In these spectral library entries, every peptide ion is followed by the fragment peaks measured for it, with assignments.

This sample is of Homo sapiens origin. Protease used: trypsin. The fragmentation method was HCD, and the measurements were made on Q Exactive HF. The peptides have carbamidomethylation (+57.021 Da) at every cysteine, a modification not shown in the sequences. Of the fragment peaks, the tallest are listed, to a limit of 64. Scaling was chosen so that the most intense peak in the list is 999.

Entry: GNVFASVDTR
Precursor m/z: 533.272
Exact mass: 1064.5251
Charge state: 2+
m/z  intensità  assegnazione
120.081  237  immonium F
127.050  122
129.102  158
130.086  65
132.081  49
136.076  61
143.118  25
144.077  26  a2+
147.113  69
149.045  38
155.045  172  b2-NH3+
158.092  35  y1-NH3+
167.056  73
169.097  29
170.060  22
172.072  999  b2+
173.128  25
175.119  157  y1+
178.053  56
186.124  25
187.087  62
191.118  38  internal-FA-CO
206.422  24
210.025  46
219.112  42  internal-FA
219.149  102  internal-VF-CO
220.926  29
221.084  81
225.043  134
226.119  170
230.129  42
232.141  52
239.095  232
243.145  113  a3+
247.144  39  internal-VF
254.113  39  b3-NH3+
258.124  31
258.144  35  internal-ASV
259.141  28  y2-NH3+
265.960  26
271.140  278  b3+
276.167  745  y2+
295.103  32
299.062  92
304.022  24
328.166  29
373.187  113  y3-H2O+
374.167  32  y3-NH3+
391.194  55  y3+
401.182  27  b4-NH3+
444.225  51
490.263  60  y4+
577.294  356  y5+
624.022  58
630.320  32  y6-H2O+
631.301  24  y6-NH3+
648.331  697  y6+
732.900  22
741.904  28
784.450  59
790.389  26
795.399  851  y7+
798.445  26
894.468  94  y8+
P(correct): 99%